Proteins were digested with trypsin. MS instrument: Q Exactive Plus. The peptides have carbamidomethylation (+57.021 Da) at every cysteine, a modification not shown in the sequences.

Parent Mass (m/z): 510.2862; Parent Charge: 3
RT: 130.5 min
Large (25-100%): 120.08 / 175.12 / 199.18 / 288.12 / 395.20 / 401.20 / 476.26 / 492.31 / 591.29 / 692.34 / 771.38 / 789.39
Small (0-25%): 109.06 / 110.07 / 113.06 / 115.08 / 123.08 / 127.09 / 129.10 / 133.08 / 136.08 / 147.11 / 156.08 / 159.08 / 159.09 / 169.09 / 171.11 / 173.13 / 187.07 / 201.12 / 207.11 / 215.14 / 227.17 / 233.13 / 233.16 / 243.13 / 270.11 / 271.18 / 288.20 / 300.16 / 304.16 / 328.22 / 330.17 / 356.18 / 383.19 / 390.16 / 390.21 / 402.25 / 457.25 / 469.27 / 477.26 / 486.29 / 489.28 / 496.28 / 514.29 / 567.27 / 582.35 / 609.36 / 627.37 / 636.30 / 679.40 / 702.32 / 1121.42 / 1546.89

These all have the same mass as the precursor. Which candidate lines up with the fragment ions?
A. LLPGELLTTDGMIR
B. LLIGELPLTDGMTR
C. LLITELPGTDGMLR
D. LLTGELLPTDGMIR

The answer is D. In terms of matched b and y ions, the counts are 6 for A, 2 for B, 6 for C and 11 for D.

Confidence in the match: confident, 99%
Annotation:
159.08 → int TG
175.12 → y1
187.07 → int GE
199.18 → a2
215.14 → int LT
227.17 → b2
243.13 → int EL
270.11 → int TGE-18
271.18 → y2-17
288.12 → int TGE
288.20 → y2
300.16 → int GEL
328.22 → b3
395.20 → y7^2+
401.20 → int LTGE
476.26 → y4
486.29 → a5
496.28 → b5-18
514.29 → b5
591.29 → y5
609.36 → b6-18
627.37 → b6
692.34 → y6
771.38 → y7-18
789.39 → y7